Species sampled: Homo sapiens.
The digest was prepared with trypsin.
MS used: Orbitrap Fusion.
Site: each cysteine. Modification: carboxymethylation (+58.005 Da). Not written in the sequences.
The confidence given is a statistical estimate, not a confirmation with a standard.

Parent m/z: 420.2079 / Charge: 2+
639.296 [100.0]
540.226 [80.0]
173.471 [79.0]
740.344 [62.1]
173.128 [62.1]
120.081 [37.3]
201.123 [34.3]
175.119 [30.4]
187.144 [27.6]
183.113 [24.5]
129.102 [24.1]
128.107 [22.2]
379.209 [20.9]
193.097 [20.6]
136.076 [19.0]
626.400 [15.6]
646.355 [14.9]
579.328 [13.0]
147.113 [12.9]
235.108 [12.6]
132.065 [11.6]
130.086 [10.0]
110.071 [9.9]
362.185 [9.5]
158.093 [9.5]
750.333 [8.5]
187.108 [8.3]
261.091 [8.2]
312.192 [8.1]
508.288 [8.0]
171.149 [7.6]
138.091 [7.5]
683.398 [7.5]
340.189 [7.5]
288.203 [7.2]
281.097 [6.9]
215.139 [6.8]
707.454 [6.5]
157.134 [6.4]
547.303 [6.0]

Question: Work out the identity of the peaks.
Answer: 120.08 imm(F), 158.09 y1-NH3, 173.13 a2, 175.12 y1, 183.11 b2-H2O, 201.12 b2, 261.09 internal VC, 362.19 y3-NH3, 379.21 y3, 540.23 y4, 639.30 y5, 740.34 y6

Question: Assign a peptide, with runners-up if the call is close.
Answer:
1. VTVCFGR: secure, 99%

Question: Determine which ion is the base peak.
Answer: What appears at m/z 639.296 is y5, namely the last 5 residues (VCFGR), charge 1+.

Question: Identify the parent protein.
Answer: Partitioning defective 3 homolog (PARD3, Q8TEW0), residues 3 to 9; number of other genes with the same peptide: 1.

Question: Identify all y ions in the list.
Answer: y1, y3, y4, y5 and y6.